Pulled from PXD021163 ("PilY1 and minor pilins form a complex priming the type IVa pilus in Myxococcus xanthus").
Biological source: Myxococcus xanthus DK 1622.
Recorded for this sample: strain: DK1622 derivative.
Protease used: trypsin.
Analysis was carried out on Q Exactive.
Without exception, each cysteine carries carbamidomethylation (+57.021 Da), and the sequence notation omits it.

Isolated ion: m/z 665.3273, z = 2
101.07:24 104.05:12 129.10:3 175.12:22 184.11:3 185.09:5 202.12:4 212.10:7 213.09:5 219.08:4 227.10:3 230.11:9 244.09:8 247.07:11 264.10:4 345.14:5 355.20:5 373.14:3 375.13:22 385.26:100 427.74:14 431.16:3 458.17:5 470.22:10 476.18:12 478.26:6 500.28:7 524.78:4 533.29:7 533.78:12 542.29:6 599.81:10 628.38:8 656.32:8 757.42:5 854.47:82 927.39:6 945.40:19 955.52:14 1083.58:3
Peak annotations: 101.07: imm. Q, 104.05: imm. M, 175.12: y1, 185.09: internal-DP-28, 202.12: internal-QT-28, 212.10: internal-QT-18, 213.09: internal-DP, 219.08: a2, 227.10: internal-PE, 230.11: internal-QT, 244.09: internal-DQ, 247.07: b2, 345.14: internal-DQT, 355.20: internal-PEK, 375.13: b3, 385.26: y3, 427.74: y7^2, 458.17: b4-18, 470.22: internal-PEKD, 476.18: b4, 478.26: y8^2, 500.28: y4, 533.29: y9-18^2, 533.78: y9-17^2, 542.29: y9^2, 599.81: y10^2, 628.38: y5, 656.32: parent-18^2, 757.42: y6, 854.47: y7, 927.39: b8-18, 945.40: b8, 955.52: y8, 1083.58: y9
Best match: MDQTPEKDPLR
Match confidence: very high, 99%
Other candidates: none
PTMs: none; Calculated monoisotopic mass: 1328.6395 Da; Precursor mass error: +0.4 ppm; Cleavages seen: 9 of 10; Protein match: Propionyl-CoA carboxylase beta chain (pccB, Q1DDA0); Observed mass: 1328.640 Da; Order not shown by the fragments: P9-L10